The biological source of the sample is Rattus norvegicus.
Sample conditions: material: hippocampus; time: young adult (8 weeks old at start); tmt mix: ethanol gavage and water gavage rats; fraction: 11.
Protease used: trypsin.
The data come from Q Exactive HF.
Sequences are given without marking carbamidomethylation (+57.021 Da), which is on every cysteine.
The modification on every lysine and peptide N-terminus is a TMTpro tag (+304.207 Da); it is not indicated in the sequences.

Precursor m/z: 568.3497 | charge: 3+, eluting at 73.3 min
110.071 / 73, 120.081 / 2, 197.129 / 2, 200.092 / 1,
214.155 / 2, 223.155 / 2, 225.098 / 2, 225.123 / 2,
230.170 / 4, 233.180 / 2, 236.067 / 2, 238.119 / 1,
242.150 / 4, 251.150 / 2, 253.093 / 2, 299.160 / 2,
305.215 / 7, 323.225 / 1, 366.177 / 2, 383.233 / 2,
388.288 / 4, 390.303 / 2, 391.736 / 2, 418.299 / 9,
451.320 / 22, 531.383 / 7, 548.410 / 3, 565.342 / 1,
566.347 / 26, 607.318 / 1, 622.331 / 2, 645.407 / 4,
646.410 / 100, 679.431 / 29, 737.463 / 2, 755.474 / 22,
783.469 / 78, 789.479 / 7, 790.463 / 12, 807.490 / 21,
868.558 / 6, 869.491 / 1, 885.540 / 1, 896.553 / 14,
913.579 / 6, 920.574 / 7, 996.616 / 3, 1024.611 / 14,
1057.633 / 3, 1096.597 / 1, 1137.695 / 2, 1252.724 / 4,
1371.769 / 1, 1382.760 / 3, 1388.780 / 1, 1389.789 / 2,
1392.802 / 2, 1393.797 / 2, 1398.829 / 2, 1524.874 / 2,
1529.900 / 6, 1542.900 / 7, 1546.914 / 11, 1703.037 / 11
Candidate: LLDHLQLDK
Reliability: 99%
Close rivals: none close
Chemical formula: C65[13C]14H133N15[15N]4O21
Precursor mass error: -0.1 ppm
Cleavages seen: 8 of 8
Source protein: Maspardin (Spg21, Q5XIC4)
Protein's organism: Rattus norvegicus
Fragment ions:
110.071,immonium H
214.155,internal-LQ-CO
223.155,internal-HL-CO
225.098,internal-DH-CO
242.150,internal-LQ
251.150,internal-HL
253.093,internal-DH
305.215,whole tag
366.177,internal-LDH
383.233,b4-H2O^2
390.303,a1
418.299,b1
451.320,y1
531.383,b2
566.347,y2
646.410,b3
679.431,y3
755.474,a4
783.469,b4
789.479,y4-H2O
790.463,y4-NH3
807.490,y4
868.558,a5
896.553,b5
920.574,y5
996.616,a6
1024.611,b6
1057.633,y6
1137.695,b7
1252.724,b8
1703.037,p